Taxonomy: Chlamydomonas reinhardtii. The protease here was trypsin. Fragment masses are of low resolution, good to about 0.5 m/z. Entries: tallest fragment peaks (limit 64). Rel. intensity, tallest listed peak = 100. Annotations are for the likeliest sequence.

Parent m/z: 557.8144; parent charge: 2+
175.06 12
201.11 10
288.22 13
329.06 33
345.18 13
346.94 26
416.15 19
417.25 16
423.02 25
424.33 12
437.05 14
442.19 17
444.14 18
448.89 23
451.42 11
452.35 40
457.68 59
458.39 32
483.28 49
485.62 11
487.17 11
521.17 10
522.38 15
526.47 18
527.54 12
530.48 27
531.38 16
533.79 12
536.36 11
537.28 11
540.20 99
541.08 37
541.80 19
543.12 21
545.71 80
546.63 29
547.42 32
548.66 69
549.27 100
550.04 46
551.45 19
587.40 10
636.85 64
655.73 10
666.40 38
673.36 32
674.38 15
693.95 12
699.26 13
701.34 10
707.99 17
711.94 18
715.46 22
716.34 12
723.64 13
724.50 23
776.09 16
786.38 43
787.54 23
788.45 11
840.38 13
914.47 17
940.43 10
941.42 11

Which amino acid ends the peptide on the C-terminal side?
R (arginine).

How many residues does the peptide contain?
9 residues in total.

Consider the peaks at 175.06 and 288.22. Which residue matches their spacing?
Observed 113.16, residue mass 113.08, matched to leucine or isoleucine (L/I).

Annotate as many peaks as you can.
175.06 -> y1, 288.22 -> y2, 416.15 -> y3, 673.36 -> y5, 786.38 -> y6, 914.47 -> y7, 457.68 -> y7++, 201.11 -> b2, 329.06 -> b3, 442.19 -> b4, 699.26 -> b6, 940.43 -> b8, 424.33 -> b4-H2O, 548.66 -> prec-H2O++, 674.38 -> y5 iso1, 787.54 -> y6 iso1

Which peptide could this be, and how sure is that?
SLQLQEQIR - 99%

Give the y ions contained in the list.
y1, y2, y3, y5, y6 and y7.

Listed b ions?
b2, b3, b4, b6 and b8.

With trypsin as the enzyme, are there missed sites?
Missed sites: 0.

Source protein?
Intraflagellar transport protein 74 (IFT74, Q6RCE1), residues 316 to 324.